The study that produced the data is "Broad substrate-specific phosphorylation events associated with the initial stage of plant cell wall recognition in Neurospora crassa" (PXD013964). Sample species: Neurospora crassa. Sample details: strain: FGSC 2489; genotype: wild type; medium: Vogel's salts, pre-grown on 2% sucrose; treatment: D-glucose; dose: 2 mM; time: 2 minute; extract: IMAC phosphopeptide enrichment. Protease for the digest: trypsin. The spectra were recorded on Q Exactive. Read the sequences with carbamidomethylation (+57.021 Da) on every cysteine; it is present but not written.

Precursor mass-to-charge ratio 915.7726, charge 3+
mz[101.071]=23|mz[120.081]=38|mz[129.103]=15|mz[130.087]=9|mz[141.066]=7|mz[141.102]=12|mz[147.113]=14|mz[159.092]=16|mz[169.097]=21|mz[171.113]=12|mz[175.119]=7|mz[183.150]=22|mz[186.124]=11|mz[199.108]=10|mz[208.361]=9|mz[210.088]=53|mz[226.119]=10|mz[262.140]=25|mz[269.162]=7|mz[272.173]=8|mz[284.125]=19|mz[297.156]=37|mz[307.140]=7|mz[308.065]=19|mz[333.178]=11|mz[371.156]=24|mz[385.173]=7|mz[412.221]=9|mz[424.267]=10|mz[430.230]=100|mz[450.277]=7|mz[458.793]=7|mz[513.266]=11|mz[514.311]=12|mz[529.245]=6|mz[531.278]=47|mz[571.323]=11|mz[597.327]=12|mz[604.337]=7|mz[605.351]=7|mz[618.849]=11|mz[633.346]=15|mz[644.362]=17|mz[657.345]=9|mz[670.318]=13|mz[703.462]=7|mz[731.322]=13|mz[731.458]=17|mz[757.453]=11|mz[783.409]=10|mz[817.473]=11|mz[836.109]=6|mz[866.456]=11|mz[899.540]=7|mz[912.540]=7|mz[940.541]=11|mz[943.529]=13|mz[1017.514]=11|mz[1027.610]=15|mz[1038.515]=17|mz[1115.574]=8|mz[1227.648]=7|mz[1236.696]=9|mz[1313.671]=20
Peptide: T(+79.97)GS(+79.97)PLGRPPLPAQPTGDWLITPADK, probability 99%
Monoisotopic mass: 2744.2976 Da
Intensity explained: 54%
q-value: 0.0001
Neutral mass: 2744.296 Da
Residues whose order the peaks leave open: T1-Q13, P14-T15, G16-D17
Fragment assignments: 101.071 [imm Q], 129.103 [y(1)-H2O], 130.087 [y(1)-NH3], 141.066 [b(2)-H3PO4], 147.113 [y(1)], 159.092 [imm W], 262.140 [y(2)], 284.125 [internal-PAD], 297.156 [internal-PAQ], 308.065 [b(3)-H3PO4], 333.178 [y(3)], 371.156 [internal-PTGD], 385.173 [internal-TPAD], 412.221 [y(4)-H2O], 424.267 [internal-PLGR], 430.230 [y(4)], 513.266 [y(5)-H2O], 531.278 [y(5)], 644.362 [y(6)], 657.345 [y(12) 2+], 670.318 [internal-PTGDWL], 731.322 [b(7)-H3PO4], 757.453 [y(7)], 943.529 [y(8)], 1038.515 [b(10)-H3PO4], 1115.574 [y(10)], 1313.671 [y(12)]